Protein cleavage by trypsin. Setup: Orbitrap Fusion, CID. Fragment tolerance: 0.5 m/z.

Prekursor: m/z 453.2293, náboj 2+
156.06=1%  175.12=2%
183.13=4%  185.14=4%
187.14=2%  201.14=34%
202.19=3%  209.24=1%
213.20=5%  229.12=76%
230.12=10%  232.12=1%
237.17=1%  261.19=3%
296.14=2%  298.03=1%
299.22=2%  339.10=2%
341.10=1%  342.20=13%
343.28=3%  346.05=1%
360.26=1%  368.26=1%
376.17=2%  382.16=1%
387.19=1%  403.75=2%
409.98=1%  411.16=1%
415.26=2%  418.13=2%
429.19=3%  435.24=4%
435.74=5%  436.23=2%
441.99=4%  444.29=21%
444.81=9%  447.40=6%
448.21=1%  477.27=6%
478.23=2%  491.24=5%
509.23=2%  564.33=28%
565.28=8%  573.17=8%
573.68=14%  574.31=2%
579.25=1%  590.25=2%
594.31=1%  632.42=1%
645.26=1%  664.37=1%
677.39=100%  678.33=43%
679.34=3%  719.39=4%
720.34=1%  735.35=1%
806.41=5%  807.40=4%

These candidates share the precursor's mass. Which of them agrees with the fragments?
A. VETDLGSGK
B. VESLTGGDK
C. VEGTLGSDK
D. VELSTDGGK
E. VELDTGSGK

Chosen: D (VELSTDGGK). The matched b and y ions number 6 for A, 10 for B, 6 for C, 12 for D and 7 for E.

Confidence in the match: 99%
Fragment assignments: 261.19 = y3, 376.17 = y4, 477.27 = y5, 564.33 = y6, 677.39 = y7, 806.41 = y8, 229.12 = b2, 342.20 = b3, 429.19 = b4, 201.14 = a2, 444.29 = parent-H2O²⁺, 478.23 = y5 13C, 565.28 = y6 13C, 678.33 = y7 13C